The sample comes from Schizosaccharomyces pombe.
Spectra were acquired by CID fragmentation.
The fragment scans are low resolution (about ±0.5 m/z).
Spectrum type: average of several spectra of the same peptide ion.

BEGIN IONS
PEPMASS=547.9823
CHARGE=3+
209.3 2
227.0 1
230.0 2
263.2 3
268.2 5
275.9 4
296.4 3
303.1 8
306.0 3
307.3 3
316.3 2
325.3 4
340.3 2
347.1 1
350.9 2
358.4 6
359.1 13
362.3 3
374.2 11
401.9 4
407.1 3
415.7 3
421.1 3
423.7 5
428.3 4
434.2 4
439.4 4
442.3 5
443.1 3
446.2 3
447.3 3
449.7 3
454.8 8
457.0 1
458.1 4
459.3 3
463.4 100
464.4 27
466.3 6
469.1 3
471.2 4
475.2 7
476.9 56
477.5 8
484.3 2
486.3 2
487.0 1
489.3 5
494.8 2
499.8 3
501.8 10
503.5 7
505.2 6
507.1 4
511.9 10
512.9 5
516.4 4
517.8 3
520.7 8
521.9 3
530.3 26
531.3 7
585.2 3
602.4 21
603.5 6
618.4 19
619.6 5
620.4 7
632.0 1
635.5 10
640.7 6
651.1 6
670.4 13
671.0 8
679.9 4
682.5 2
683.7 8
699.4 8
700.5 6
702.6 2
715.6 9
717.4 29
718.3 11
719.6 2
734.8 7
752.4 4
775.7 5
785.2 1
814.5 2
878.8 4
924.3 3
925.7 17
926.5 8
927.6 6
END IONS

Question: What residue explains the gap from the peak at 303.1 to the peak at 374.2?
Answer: The spacing comes out at 71.1. That corresponds to alanine (A), residue mass 71.0.

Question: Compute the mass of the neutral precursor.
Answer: 1640.925 Da. Working: subtract the proton mass 1.00728 from the m/z, then multiply by 3.

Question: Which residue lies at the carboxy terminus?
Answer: Arginine (R)

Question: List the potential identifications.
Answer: {"FQSAALVPLLDLAQR": "confident"}

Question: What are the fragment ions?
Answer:
m/z 303.1: y2
m/z 359.1: b7 2+
m/z 374.2: y3
m/z 434.2: b4
m/z 463.4: y8 2+
m/z 511.9: b10-H2O 2+
m/z 602.4: y5
m/z 603.5: y5 isotope
m/z 618.4: b6
m/z 619.6: b6 isotope
m/z 670.4: b13 2+
m/z 699.4: b7-H2O
m/z 715.6: y6
m/z 717.4: b7
m/z 718.3: b7 isotope
m/z 814.5: b8
m/z 925.7: y8